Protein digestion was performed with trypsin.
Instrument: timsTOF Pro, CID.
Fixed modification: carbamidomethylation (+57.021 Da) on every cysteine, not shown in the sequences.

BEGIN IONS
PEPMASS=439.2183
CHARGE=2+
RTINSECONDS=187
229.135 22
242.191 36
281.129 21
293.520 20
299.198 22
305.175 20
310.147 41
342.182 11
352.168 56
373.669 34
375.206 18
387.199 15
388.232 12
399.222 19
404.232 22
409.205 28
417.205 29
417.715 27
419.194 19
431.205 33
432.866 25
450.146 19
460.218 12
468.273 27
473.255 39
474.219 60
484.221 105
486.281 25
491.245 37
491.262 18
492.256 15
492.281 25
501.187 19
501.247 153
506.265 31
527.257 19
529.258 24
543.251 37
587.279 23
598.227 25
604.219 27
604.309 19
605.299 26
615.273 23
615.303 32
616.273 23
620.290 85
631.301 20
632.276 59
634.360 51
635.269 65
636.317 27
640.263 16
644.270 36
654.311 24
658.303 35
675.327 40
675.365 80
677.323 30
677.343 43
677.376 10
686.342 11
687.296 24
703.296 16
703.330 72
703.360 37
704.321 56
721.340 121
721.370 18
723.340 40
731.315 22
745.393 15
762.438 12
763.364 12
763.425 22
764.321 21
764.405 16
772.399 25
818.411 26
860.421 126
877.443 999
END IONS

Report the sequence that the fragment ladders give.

Charge 2+ and m/z 439.2183 put the neutral mass of the precursor at 876.422 Da.

y series (read from the C-terminus; start 19.018, water plus a proton):
y(n) 491.245: +472.227 = an open gap
y(n) 620.290: +129.045 = E
y(n) 721.340: +101.050 = T
MH+ exceeds the last y ion by 156.09, corresponding to R

b series, read from the N-terminus, beginning at a proton (1.007):
b(n) 387.199: +386.192 = an open gap
b(n) 501.247: +114.048 = N
b(n) 703.330: +202.083 = a gap (could be A + M, or T + T, in either order)
Final b -> MH+ less water: 156.09 = R

Result: RTEN<202.083>R, incomplete where a mass is shown.

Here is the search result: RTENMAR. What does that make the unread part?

MA accounts for the 202.083 gap (calc. 202.078).
The whole peptide comes to 876.424 Da, against 876.422 measured.

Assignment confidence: almost certain
Ion assignments: 491.245 y4, 620.290 y5 +E, 721.340 y6 +T, 387.199 b3 +RTE, 501.247 b4 +N, 703.330 b6 +MA, 352.168 b6++, 229.135 y2-NH3, 474.219 y4-NH3, 704.321 y6-NH3, 484.221 b4-NH3, 473.255 a4, 877.443 precursor